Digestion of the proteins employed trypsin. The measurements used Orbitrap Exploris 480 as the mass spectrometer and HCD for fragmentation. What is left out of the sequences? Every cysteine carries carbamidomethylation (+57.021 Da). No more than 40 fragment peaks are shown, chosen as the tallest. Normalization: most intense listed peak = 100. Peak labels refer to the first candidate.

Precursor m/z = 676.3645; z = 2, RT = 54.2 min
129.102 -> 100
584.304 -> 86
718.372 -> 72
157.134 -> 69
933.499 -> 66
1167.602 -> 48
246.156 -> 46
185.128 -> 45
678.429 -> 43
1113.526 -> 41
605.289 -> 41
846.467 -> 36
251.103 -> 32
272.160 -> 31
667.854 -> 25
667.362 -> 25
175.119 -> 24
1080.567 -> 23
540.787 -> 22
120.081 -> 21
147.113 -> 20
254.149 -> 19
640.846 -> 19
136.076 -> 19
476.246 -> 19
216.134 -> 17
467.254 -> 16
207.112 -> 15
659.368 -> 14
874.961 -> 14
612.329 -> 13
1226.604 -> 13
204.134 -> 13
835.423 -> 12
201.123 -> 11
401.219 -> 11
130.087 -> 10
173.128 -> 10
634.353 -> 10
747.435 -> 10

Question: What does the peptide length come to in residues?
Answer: 12 residues long.

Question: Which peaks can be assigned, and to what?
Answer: immonium F 120.08 | a2+ 157.13 | int. LS-CO 173.13 | y1+ 175.12 | b2+ 185.13 | int. LS 201.12 | int. SK 216.13 | y2+ 246.16 | b3-H2O+ 254.15 | b3+ 272.16 | b4-H2O+ 401.22 | y8++ 467.25 | y4+ 476.25 | y9++ 540.79 | y10++ 584.30 | y5+ 605.29 | b6+ 634.35 | y11++ 640.85 | p-H2O++ 667.36 | p-NH3++ 667.85 | y6+ 718.37 | b7+ 747.44 | y7+ 846.47 | y8+ 933.50 | y9+ 1080.57 | y10+ 1167.60

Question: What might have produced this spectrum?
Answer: ALSFSKLETEAR (99%)